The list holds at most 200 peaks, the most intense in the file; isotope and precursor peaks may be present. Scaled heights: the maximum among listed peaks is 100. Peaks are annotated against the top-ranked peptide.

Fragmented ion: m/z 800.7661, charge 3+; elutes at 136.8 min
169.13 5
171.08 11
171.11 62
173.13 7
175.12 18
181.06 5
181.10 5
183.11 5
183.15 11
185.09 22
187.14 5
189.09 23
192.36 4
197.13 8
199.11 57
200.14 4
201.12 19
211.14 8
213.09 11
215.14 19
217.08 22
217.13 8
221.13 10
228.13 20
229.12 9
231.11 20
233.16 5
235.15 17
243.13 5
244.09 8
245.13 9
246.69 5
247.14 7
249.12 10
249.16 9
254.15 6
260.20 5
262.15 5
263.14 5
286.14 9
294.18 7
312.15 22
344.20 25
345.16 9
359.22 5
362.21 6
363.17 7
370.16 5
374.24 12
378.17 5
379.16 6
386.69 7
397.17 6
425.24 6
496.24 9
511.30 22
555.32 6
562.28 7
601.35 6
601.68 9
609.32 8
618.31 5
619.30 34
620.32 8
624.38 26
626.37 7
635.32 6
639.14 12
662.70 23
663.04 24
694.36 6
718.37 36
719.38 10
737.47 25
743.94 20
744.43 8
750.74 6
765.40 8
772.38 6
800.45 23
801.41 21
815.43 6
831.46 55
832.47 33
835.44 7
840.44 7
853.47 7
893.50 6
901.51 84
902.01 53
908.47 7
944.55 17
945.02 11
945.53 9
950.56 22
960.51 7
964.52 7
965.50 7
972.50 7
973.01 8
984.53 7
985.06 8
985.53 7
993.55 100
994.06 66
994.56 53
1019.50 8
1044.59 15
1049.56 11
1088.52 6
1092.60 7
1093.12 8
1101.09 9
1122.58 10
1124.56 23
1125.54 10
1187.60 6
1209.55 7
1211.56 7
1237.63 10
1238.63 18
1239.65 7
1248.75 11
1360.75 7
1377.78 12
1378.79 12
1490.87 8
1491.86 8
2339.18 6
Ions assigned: y2 (260.20) | y3 (374.24) | y4 (511.30) | y5 (624.38) | y6 (737.47) | y8 (950.56) | y11 (1248.75) | y12 (1377.78) | y13 (1490.87) | y16(2+) (901.51) | y17(2+) (945.02) | y18(2+) (993.55) | y20(2+) (1092.60) | b2 (217.08) | y12-NH3 (1360.75) | y18-H2O(2+) (984.53) | b4-H2O (397.17) | a2 (189.09) | a3 (286.14) | internal PDV (312.15) | internal PDVI (425.24) | internal PSPDV (496.24) | internal PSPDVI (609.32) | y16(2+) iso1 (902.01) | y18(2+) iso1 (994.06) | y18(2+) iso2 (994.56) | y12 iso1 (1378.79) | y13 iso1 (1491.86)
Proposed peptides:
1. SEPTPSPDVIEANLNVLLHNLK [0.99]
PTMs: none; Chemical formula: C106H174N28O35; Explained intensity: 36%; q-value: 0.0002; From protein: OTU domain-containing protein (NEMVEDRAFT_v1g241896, A7S029); Residues: 392-413; Species: Nematostella vectensis; Measured neutral mass: 2399.276 Da; Residues whose order the peaks leave open: S1-E2, P3-T4, P7-V9, A12-L14, N15-V16, L21-K22

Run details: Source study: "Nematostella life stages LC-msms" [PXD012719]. Organism of origin: Nematostella vectensis. Proteolysis: trypsin. Fragment spectra were generated by HCD and measured on Q Exactive.